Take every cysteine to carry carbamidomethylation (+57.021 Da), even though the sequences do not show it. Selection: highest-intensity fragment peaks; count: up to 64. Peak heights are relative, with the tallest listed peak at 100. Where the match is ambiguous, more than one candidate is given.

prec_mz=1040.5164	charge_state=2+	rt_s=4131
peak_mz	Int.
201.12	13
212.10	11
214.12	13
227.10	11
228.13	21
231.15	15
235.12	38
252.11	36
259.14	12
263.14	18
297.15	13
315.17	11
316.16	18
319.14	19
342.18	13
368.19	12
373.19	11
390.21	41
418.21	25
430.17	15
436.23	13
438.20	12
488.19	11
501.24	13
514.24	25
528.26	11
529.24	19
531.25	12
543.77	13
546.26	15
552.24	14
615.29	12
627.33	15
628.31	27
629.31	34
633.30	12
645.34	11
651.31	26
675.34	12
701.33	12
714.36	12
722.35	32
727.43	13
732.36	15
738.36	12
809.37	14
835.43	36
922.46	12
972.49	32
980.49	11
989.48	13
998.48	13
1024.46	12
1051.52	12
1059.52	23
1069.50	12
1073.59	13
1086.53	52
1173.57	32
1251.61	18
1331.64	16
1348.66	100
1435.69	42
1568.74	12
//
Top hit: GFGGVQVSPPNENVAIHNPF - highly likely
Formula: C94H138N26O28 | Calculated monoisotopic mass: 2079.0174 Da | Precursor error: +0.4 ppm | Matched intensity: 44% | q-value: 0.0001 | Neutral mass: 2079.018 Da | Termini: one end was not made by the enzyme
Ion assignments: 263.14 -> y2; 514.24 -> y4; 627.33 -> y5; 1251.61 -> y11; 1348.66 -> y12; 1435.69 -> y13; 319.14 -> b4; 418.21 -> b5; 546.26 -> b6; 645.34 -> b7; 732.36 -> b8; 1331.64 -> y12-NH3; 528.26 -> b6-H2O; 529.24 -> b6-NH3; 628.31 -> b7-NH3; 714.36 -> b8-H2O; 390.21 -> a5; 214.12 -> int. GGV; 297.15 -> int. QVS-H2O; 315.17 -> int. QVS; 342.18 -> int. GGVQ; 436.23 -> int. AIHN; 438.20 -> int. PPNE; 552.24 -> int. PPNEN; 651.31 -> int. PPNENV

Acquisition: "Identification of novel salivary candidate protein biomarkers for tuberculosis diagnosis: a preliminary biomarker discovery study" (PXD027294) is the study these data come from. The sample under study is from Homo sapiens. Experimental condition: material: saliva. Cleavage enzyme: trypsin. Acquisition: HCD on Q Exactive.